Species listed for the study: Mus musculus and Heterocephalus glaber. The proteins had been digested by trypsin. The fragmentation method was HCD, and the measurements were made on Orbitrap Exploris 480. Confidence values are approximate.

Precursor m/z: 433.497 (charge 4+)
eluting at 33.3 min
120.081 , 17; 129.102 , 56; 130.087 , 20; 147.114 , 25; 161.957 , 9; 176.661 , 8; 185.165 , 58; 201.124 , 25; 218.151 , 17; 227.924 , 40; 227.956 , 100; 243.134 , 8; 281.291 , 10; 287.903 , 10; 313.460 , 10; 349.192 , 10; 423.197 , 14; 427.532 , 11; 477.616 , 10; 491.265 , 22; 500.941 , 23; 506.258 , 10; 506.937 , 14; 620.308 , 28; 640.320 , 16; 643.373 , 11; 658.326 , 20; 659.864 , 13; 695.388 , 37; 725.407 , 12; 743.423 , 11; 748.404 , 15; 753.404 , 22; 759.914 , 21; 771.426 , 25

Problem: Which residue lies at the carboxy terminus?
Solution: K = lysine.

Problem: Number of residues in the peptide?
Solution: The peptide has 16 residues.

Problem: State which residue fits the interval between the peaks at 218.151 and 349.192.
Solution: Measured gap 131.041 versus residue mass 131.040: a match to methionine (M).

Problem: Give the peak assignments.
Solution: 147.114 -> y1 +K, 218.151 -> y2 +A, 349.192 -> y3 +M, 491.265 -> y5 +AA, 620.308 -> y6 +E, 748.404 -> y7 +K, 659.864 -> y12++, 695.388 -> y13++ +A, 759.914 -> y14++ +E, 506.937 -> y14+++, 129.102 -> y1-H2O, 130.087 -> y1-NH3, 201.124 -> y2-NH3, 185.165 -> a2, 120.081 -> immonium F

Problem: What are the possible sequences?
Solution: LVEAGRPFIKEAAMAK (0.99)

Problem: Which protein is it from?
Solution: Short/branched chain specific acyl-CoA dehydrogenase, mitochondrial (ACADSB, A0A0P6JFP7, Heterocephalus glaber), residues 356 to 371 (not unique: other genes encoding it, 1).